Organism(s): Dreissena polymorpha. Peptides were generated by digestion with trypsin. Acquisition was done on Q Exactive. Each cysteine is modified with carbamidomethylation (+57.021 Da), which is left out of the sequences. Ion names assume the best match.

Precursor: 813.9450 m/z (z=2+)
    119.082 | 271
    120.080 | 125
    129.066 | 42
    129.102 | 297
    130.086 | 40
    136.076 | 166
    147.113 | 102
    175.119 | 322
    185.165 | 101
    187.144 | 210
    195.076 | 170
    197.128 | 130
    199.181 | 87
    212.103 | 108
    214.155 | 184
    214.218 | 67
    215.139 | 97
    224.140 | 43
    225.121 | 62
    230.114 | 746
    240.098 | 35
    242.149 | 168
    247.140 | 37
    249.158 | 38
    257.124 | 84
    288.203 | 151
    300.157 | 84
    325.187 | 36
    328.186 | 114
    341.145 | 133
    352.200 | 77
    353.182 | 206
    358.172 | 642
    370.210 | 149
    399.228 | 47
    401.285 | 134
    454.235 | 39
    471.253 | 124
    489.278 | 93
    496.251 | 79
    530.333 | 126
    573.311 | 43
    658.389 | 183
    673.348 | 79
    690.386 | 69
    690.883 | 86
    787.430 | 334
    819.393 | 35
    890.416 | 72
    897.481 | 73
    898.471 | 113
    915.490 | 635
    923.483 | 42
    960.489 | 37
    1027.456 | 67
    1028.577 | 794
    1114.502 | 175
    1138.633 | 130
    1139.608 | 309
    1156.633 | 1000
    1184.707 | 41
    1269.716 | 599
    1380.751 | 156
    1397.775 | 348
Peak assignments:
175.119  y1
212.103  b2-18
214.155  int. QI-28
230.114  b2
242.149  int. QI
257.124  int. QQ
288.203  y2
341.145  b3-17
358.172  b3
370.210  int. QQI
401.285  y3
454.235  b4-17
471.253  b4
530.333  y4
658.389  y5
690.386  y11-18^2
690.883  y11-17^2
787.430  y6
897.481  y7-18
898.471  y7-17
915.490  y7
1028.577  y8
1139.608  y9-17
1156.633  y9
1269.716  y10
1380.751  y11-17
1397.775  y11
Top candidate: TQQIQLQEQEIIR
Estimated probability: 0.99
Mods: none
Chemical formula: C69H119N21O24
Precursor error: +1.1 ppm
Intensity explained: 69%
Cleavages seen: 11 of 12
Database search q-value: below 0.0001
Taxon: Dreissena polymorpha
Neutral mass: 1625.875 Da